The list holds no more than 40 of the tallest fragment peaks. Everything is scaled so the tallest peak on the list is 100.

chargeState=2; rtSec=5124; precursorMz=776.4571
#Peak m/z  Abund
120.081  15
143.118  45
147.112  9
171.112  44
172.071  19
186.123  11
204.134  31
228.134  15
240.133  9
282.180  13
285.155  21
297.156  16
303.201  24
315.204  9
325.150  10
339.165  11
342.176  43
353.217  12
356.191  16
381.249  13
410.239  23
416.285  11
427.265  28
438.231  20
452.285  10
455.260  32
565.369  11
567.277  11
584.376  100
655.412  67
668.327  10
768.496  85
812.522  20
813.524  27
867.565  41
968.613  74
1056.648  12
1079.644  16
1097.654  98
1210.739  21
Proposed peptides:
1. AVGNIETVIAPALVGK (almost certain)
Molecular formula: C70H122N18O21
Taxon: Marchantia polymorpha
Measured neutral mass: 1550.900 Da
Order not shown by the fragments: A1-V2, P11-A12
Peaks accounted for: y1 = 147.11, y2 = 204.13, y3 = 303.20, y4 = 416.29, y6 = 584.38, y7 = 655.41, y8 = 768.50, y9 = 867.57, y10 = 968.61, y11 = 1097.65, y12 = 1210.74, b2 = 171.11, b3 = 228.13, b4 = 342.18, b5 = 455.26, y2-H2O = 186.12, y11-H2O = 1079.64, b4-NH3 = 325.15, b5-NH3 = 438.23, b6-NH3 = 567.28, b7-NH3 = 668.33, a2 = 143.12, a5 = 427.27, GN internal = 172.07, APA internal = 240.13, IAP internal = 282.18, GNI internal = 285.16, IAPA internal = 353.22, VIAP internal = 381.25

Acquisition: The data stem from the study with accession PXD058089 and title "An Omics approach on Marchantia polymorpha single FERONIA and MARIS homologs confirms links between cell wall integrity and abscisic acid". The sample was taken from Marchantia polymorpha. Conditions of this sample: run type: fraction series; material: thallus with rhizoids; pooled conditions: Tak-1, Tak-2, Mpfer-1, Mpmri-1; extract: strong cation exchange fractionation; fraction: SCX fraction 7. Proteins were subjected to digestion with trypsin. The measurements used Q Exactive Plus as the mass spectrometer and HCD for fragmentation.